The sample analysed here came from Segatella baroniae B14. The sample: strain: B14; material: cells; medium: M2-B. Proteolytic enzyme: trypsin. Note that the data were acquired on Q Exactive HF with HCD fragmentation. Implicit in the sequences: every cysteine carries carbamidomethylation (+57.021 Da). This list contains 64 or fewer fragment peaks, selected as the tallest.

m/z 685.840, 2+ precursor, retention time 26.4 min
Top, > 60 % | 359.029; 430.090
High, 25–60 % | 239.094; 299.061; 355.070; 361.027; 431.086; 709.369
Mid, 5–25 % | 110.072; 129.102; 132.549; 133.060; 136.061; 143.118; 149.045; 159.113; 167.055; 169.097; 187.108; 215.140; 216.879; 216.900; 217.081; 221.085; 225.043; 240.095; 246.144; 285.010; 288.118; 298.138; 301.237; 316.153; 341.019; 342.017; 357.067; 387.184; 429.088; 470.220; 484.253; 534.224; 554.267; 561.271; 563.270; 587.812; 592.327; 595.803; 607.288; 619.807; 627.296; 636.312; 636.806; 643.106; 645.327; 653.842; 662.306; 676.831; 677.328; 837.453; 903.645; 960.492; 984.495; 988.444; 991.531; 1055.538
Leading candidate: VSEAM[Oxidation]KPQHTLN
Confidence: 0.99
Modified residues: oxidation on M5 | Monoisotopic mass: 1369.6660 Da | Cleavages seen: 9 of 11 | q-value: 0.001 | Taxon: Segatella baroniae | Precursor neutral mass: 1369.665 Da | Termini: one end was not made by the enzyme
Interpreted peaks: 133.060 [y1], 246.144 [y2], 484.253 [y4], 709.369 [y6], 837.453 [y7], 984.495 [y8], 1055.538 [y9], 636.312 [y11++], 187.108 [b2], 316.153 [b3], 387.184 [b4], 534.224 [b5], 662.306 [b6], 563.270 [b10++], 619.807 [b11++], 991.531 [y9-CH4SO], 627.296 [y11-H2O++], 169.097 [b2-H2O], 298.138 [b3-H2O], 960.492 [b9-CH4SO], 554.267 [b10-H2O++], 159.113 [a2], 653.842 [prec-CH4SO++], 676.831 [prec-H2O++], 677.328 [prec-NH3++], 288.118 [int. SEA], 110.072 [H immonium]